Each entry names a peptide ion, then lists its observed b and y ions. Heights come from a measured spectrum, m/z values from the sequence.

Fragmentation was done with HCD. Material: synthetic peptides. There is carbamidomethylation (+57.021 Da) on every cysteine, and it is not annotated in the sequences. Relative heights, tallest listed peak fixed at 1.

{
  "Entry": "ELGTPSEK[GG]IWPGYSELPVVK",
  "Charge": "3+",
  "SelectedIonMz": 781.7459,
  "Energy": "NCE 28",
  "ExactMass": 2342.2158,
  "peak_list": [
  {"x": 147.11, "abundance": 0.06, "label": "y1"},
  {"x": 243.13, "abundance": 0.15, "label": "b2"},
  {"x": 246.18, "abundance": 0.06, "label": "y2"},
  {"x": 300.16, "abundance": 0.06, "label": "b3"},
  {"x": 401.20, "abundance": 0.13, "label": "b4"},
  {"x": 442.30, "abundance": 0.35, "label": "y4"},
  {"x": 467.77, "abundance": 0.01, "label": "y8++"},
  {"x": 544.80, "abundance": 1.00, "label": "y10++"},
  {"x": 555.39, "abundance": 0.10, "label": "y5"},
  {"x": 628.32, "abundance": 0.02, "label": "b10++"},
  {"x": 637.84, "abundance": 0.21, "label": "y11++"},
  {"x": 684.43, "abundance": 0.07, "label": "y6"},
  {"x": 714.33, "abundance": 0.04, "label": "b7"},
  {"x": 771.46, "abundance": 0.24, "label": "y7"},
  {"x": 923.49, "abundance": 0.01, "label": "y15++"},
  {"x": 934.52, "abundance": 0.15, "label": "y8"},
  {"x": 956.47, "abundance": 0.06, "label": "b8"},
  {"x": 972.02, "abundance": 0.36, "label": "y16++"},
  {"x": 991.55, "abundance": 0.24, "label": "y9"},
  {"x": 1022.54, "abundance": 0.01, "label": "y17++"},
  {"x": 1051.05, "abundance": 0.06, "label": "y18++"},
  {"x": 1069.55, "abundance": 0.15, "label": "b9"},
  {"x": 1088.60, "abundance": 0.96, "label": "y10"},
  {"x": 1255.63, "abundance": 0.09, "label": "b10"},
  {"x": 1274.68, "abundance": 0.16, "label": "y11"},
  {"x": 1387.76, "abundance": 0.03, "label": "y12"}
]
}

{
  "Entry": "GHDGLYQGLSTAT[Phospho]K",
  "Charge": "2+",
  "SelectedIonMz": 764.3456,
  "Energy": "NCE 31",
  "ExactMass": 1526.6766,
  "peak_list": [
  {"x": 147.11, "abundance": 0.28, "label": "y1"},
  {"x": 195.09, "abundance": 1.00, "label": "b2"},
  {"x": 310.11, "abundance": 0.45, "label": "b3"},
  {"x": 367.14, "abundance": 0.25, "label": "b4"},
  {"x": 480.22, "abundance": 0.44, "label": "b5"},
  {"x": 587.24, "abundance": 0.17, "label": "y5"},
  {"x": 643.28, "abundance": 0.23, "label": "b6"},
  {"x": 757.35, "abundance": 0.17, "label": "y7"},
  {"x": 771.34, "abundance": 0.20, "label": "b7"},
  {"x": 828.36, "abundance": 0.16, "label": "b8"},
  {"x": 941.45, "abundance": 0.25, "label": "b9"},
  {"x": 1048.47, "abundance": 0.24, "label": "y9"},
  {"x": 1129.53, "abundance": 0.09, "label": "b11"},
  {"x": 1200.56, "abundance": 0.11, "label": "b12"},
  {"x": 1218.58, "abundance": 0.17, "label": "y11"},
  {"x": 1333.60, "abundance": 0.21, "label": "y12"}
]
}

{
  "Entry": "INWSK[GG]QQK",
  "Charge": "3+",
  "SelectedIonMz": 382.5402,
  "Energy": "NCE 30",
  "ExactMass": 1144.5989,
  "peak_list": [
  {"x": 147.11, "abundance": 0.53, "label": "y1"},
  {"x": 228.13, "abundance": 0.37, "label": "b2"},
  {"x": 275.17, "abundance": 0.18, "label": "y2"},
  {"x": 366.70, "abundance": 0.04, "label": "y5++"},
  {"x": 403.23, "abundance": 0.26, "label": "y3"},
  {"x": 414.21, "abundance": 0.11, "label": "b3"},
  {"x": 436.22, "abundance": 0.12, "label": "b6++"},
  {"x": 459.74, "abundance": 0.30, "label": "y6++"},
  {"x": 500.25, "abundance": 0.07, "label": "b7++"},
  {"x": 501.25, "abundance": 0.03, "label": "b4"},
  {"x": 516.76, "abundance": 0.03, "label": "y7++"},
  {"x": 645.37, "abundance": 0.22, "label": "y4"},
  {"x": 732.40, "abundance": 1.00, "label": "y5"},
  {"x": 871.44, "abundance": 0.03, "label": "b6"},
  {"x": 918.48, "abundance": 0.10, "label": "y6"}
]
}

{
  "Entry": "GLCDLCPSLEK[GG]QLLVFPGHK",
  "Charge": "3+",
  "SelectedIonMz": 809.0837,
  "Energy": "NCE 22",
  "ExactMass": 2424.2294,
  "peak_list": [
  {"x": 147.11, "abundance": 0.06, "label": "y1"},
  {"x": 171.11, "abundance": 0.10, "label": "b2"},
  {"x": 331.14, "abundance": 0.17, "label": "b3"},
  {"x": 438.25, "abundance": 0.16, "label": "y4"},
  {"x": 446.17, "abundance": 0.16, "label": "b4"},
  {"x": 559.25, "abundance": 0.25, "label": "b5"},
  {"x": 585.31, "abundance": 0.19, "label": "y5"},
  {"x": 640.88, "abundance": 0.10, "label": "y10++"},
  {"x": 684.38, "abundance": 0.23, "label": "y6"},
  {"x": 694.32, "abundance": 0.04, "label": "b11++"},
  {"x": 719.29, "abundance": 0.24, "label": "b6"},
  {"x": 758.35, "abundance": 0.10, "label": "b12++"},
  {"x": 797.47, "abundance": 0.27, "label": "y7"},
  {"x": 814.89, "abundance": 0.11, "label": "b13++"},
  {"x": 853.98, "abundance": 1.00, "label": "y14++"},
  {"x": 871.43, "abundance": 0.13, "label": "b14++"},
  {"x": 934.00, "abundance": 0.77, "label": "y15++"},
  {"x": 990.54, "abundance": 0.23, "label": "y16++"},
  {"x": 1048.05, "abundance": 0.53, "label": "y17++"},
  {"x": 1128.07, "abundance": 0.36, "label": "y18++"}
]
}

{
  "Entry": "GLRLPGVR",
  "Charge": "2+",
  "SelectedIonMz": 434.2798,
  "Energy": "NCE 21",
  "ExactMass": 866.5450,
  "peak_list": [
  {"x": 171.11, "abundance": 0.10, "label": "b2"},
  {"x": 175.12, "abundance": 0.91, "label": "y1"},
  {"x": 327.21, "abundance": 0.30, "label": "b3"},
  {"x": 347.22, "abundance": 0.07, "label": "b7++"},
  {"x": 349.23, "abundance": 0.09, "label": "y6++"},
  {"x": 428.26, "abundance": 0.56, "label": "y4"},
  {"x": 440.30, "abundance": 0.20, "label": "b4"},
  {"x": 541.35, "abundance": 0.48, "label": "y5"},
  {"x": 594.37, "abundance": 0.12, "label": "b6"},
  {"x": 693.44, "abundance": 1.00, "label": "b7"}
]
}

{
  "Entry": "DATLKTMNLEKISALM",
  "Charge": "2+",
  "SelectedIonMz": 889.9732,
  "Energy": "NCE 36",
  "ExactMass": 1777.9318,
  "peak_list": [
  {"x": 150.06, "abundance": 0.12, "label": "y1"},
  {"x": 187.07, "abundance": 0.30, "label": "b2"},
  {"x": 263.14, "abundance": 0.28, "label": "y2"},
  {"x": 288.12, "abundance": 1.00, "label": "b3"},
  {"x": 334.18, "abundance": 0.02, "label": "y3"},
  {"x": 401.20, "abundance": 0.18, "label": "b4"},
  {"x": 421.21, "abundance": 0.03, "label": "y4"},
  {"x": 438.22, "abundance": 0.02, "label": "b8++"},
  {"x": 494.76, "abundance": 0.02, "label": "b9++"},
  {"x": 529.30, "abundance": 0.14, "label": "b5"},
  {"x": 534.30, "abundance": 0.02, "label": "y5"},
  {"x": 623.33, "abundance": 0.07, "label": "b11++"},
  {"x": 630.35, "abundance": 0.28, "label": "b6"},
  {"x": 662.39, "abundance": 0.14, "label": "y6"},
  {"x": 679.87, "abundance": 0.22, "label": "b12++"},
  {"x": 689.88, "abundance": 0.06, "label": "y12++"},
  {"x": 723.39, "abundance": 0.12, "label": "b13++"},
  {"x": 746.42, "abundance": 0.02, "label": "y13++"},
  {"x": 758.91, "abundance": 0.08, "label": "b14++"},
  {"x": 761.39, "abundance": 0.10, "label": "b7"},
  {"x": 791.43, "abundance": 0.06, "label": "y7"},
  {"x": 796.94, "abundance": 0.02, "label": "y14++"},
  {"x": 815.45, "abundance": 0.04, "label": "b15++"},
  {"x": 832.46, "abundance": 0.02, "label": "y15++"},
  {"x": 875.43, "abundance": 0.16, "label": "b8"},
  {"x": 904.52, "abundance": 0.03, "label": "y8"},
  {"x": 988.51, "abundance": 0.17, "label": "b9"},
  {"x": 1018.56, "abundance": 0.03, "label": "y9"},
  {"x": 1117.56, "abundance": 0.22, "label": "b10"},
  {"x": 1149.60, "abundance": 0.04, "label": "y10"},
  {"x": 1245.65, "abundance": 0.08, "label": "b11"},
  {"x": 1250.65, "abundance": 0.06, "label": "y11"},
  {"x": 1358.73, "abundance": 0.04, "label": "b12"},
  {"x": 1378.74, "abundance": 0.04, "label": "y12"}
]
}

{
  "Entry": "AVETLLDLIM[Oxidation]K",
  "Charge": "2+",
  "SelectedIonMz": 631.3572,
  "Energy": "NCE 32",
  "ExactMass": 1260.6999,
  "peak_list": [
  {"x": 147.11, "abundance": 0.13, "label": "y1"},
  {"x": 171.11, "abundance": 1.00, "label": "b2"},
  {"x": 294.15, "abundance": 0.54, "label": "y2"},
  {"x": 300.16, "abundance": 0.21, "label": "b3"},
  {"x": 374.72, "abundance": 0.02, "label": "y6++"},
  {"x": 401.20, "abundance": 0.20, "label": "b4"},
  {"x": 407.23, "abundance": 0.27, "label": "y3"},
  {"x": 431.26, "abundance": 0.02, "label": "y7++"},
  {"x": 514.29, "abundance": 0.07, "label": "b5"},
  {"x": 520.32, "abundance": 0.31, "label": "y4"},
  {"x": 627.37, "abundance": 0.02, "label": "b6"},
  {"x": 635.34, "abundance": 0.63, "label": "y5"},
  {"x": 742.40, "abundance": 0.02, "label": "b7"},
  {"x": 748.43, "abundance": 0.82, "label": "y6"},
  {"x": 855.48, "abundance": 0.02, "label": "b8"},
  {"x": 861.51, "abundance": 0.32, "label": "y7"},
  {"x": 962.56, "abundance": 0.41, "label": "y8"},
  {"x": 1091.60, "abundance": 0.44, "label": "y9"}
]
}

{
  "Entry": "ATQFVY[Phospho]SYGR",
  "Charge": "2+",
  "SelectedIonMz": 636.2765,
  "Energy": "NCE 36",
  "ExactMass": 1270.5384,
  "peak_list": [
  {"x": 173.09, "abundance": 0.11, "label": "b2"},
  {"x": 175.12, "abundance": 0.22, "label": "y1"},
  {"x": 232.14, "abundance": 0.18, "label": "y2"},
  {"x": 301.15, "abundance": 0.11, "label": "b3"},
  {"x": 395.20, "abundance": 0.12, "label": "y3"},
  {"x": 412.67, "abundance": 0.13, "label": "y6++"},
  {"x": 448.22, "abundance": 0.04, "label": "b4"},
  {"x": 482.24, "abundance": 0.31, "label": "y4"},
  {"x": 486.20, "abundance": 0.01, "label": "y7++"},
  {"x": 725.27, "abundance": 0.96, "label": "y5"},
  {"x": 824.33, "abundance": 0.78, "label": "y6"},
  {"x": 971.40, "abundance": 1.00, "label": "y7"}
]
}

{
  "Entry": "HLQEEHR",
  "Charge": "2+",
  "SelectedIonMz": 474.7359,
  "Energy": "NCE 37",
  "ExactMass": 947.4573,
  "peak_list": [
  {"x": 175.12, "abundance": 1.00, "label": "y1"},
  {"x": 251.15, "abundance": 0.65, "label": "b2"},
  {"x": 312.18, "abundance": 0.58, "label": "y2"},
  {"x": 441.22, "abundance": 0.16, "label": "y3"},
  {"x": 508.25, "abundance": 0.06, "label": "b4"},
  {"x": 570.26, "abundance": 0.20, "label": "y4"},
  {"x": 637.29, "abundance": 0.12, "label": "b5"},
  {"x": 698.32, "abundance": 0.89, "label": "y5"},
  {"x": 811.41, "abundance": 0.91, "label": "y6"}
]
}

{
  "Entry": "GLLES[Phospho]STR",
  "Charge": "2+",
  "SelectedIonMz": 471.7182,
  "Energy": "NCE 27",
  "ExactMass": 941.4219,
  "peak_list": [
  {"x": 171.11, "abundance": 0.60, "label": "b2"},
  {"x": 175.12, "abundance": 0.19, "label": "y1"},
  {"x": 276.17, "abundance": 0.26, "label": "y2"},
  {"x": 284.20, "abundance": 0.32, "label": "b3"},
  {"x": 386.67, "abundance": 0.67, "label": "y6++"},
  {"x": 413.24, "abundance": 0.05, "label": "b4"},
  {"x": 530.20, "abundance": 0.54, "label": "y4"},
  {"x": 659.24, "abundance": 0.63, "label": "y5"},
  {"x": 772.32, "abundance": 1.00, "label": "y6"}
]
}

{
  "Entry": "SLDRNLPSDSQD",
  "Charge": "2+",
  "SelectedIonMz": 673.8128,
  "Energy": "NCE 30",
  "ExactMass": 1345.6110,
  "peak_list": [
  {"x": 134.04, "abundance": 0.05, "label": "y1"},
  {"x": 201.12, "abundance": 0.06, "label": "b2"},
  {"x": 262.10, "abundance": 0.11, "label": "y2"},
  {"x": 349.14, "abundance": 0.05, "label": "y3"},
  {"x": 442.24, "abundance": 0.06, "label": "b8++"},
  {"x": 499.75, "abundance": 0.05, "label": "b9++"},
  {"x": 543.26, "abundance": 0.06, "label": "b10++"},
  {"x": 586.29, "abundance": 0.11, "label": "b5"},
  {"x": 648.25, "abundance": 0.44, "label": "y6"},
  {"x": 699.38, "abundance": 1.00, "label": "b6"},
  {"x": 796.43, "abundance": 0.04, "label": "b7"},
  {"x": 883.46, "abundance": 0.11, "label": "b8"},
  {"x": 998.49, "abundance": 0.31, "label": "b9"},
  {"x": 1085.52, "abundance": 0.16, "label": "b10"},
  {"x": 1146.50, "abundance": 0.05, "label": "y10"}
]
}